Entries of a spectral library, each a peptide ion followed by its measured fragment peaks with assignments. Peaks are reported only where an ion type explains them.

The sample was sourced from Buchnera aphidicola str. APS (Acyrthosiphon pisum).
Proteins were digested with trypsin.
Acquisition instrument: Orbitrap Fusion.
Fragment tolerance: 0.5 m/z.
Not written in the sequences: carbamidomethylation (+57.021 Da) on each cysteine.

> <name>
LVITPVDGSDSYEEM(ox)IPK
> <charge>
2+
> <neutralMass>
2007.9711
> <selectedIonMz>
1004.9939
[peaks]
1582.68 : 27 y14
1272.85 : 12 y11 isotope
1271.66 : 18 y11
1012.58 : 20 y8
842.47 : 48 y15^2+
792.00 : 65 y14^2+
633.38 : 19 y5
427.27 : 32 b4
399.38 : 14 a4
357.25 : 24 y3
326.19 : 21 b3
244.16 : 43 y2
213.14 : 100 b2
185.24 : 62 a2
147.19 : 12 y1
136.09 : 19 imm(Y)
129.10 : 27 y1-H2O
//
Confidence: secure

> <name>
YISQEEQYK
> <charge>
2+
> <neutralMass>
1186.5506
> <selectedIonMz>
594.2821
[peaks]
1024.65 : 11 y8
912.47 : 17 y7 isotope
911.47 : 100 y7
806.46 : 5 y6-H2O
732.47 : 6 b6-H2O
696.40 : 10 y5
585.45 : 14 precursor-H2O^2+
568.45 : 4 y4 isotope
567.41 : 10 y4
549.39 : 8 y4-H2O
474.19 : 8 b4-H2O
438.28 : 12 y3
310.22 : 11 y2
292.19 : 6 y2-H2O
277.17 : 12 b2
249.19 : 93 a2
147.14 : 18 y1
129.08 : 38 y1-H2O
//
Confidence: secure

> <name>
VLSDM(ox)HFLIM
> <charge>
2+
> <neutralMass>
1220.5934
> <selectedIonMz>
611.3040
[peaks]
1009.65 : 27 y8
959.62 : 27 b8
846.37 : 23 b7
523.37 : 17 y4
272.16 : 17 a3
263.21 : 18 y2
213.21 : 35 b2
185.23 : 100 a2
150.09 : 17 y1
120.10 : 48 imm(F)
//
Confidence: probable

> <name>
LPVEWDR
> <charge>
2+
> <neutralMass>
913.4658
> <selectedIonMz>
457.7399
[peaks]
801.60 : 56 y6
705.43 : 21 y5 isotope
704.37 : 87 y5
606.37 : 27 y4 isotope
605.37 : 100 y4
587.45 : 15 y4-H2O
476.35 : 39 y3
439.21 : 31 b4
421.30 : 15 b4-H2O
401.38 : 80 y6^2+
273.18 : 15 y2-NH3
211.13 : 27 b2
183.13 : 45 a2
175.10 : 70 y1
159.12 : 15 imm(W)
//
Confidence: secure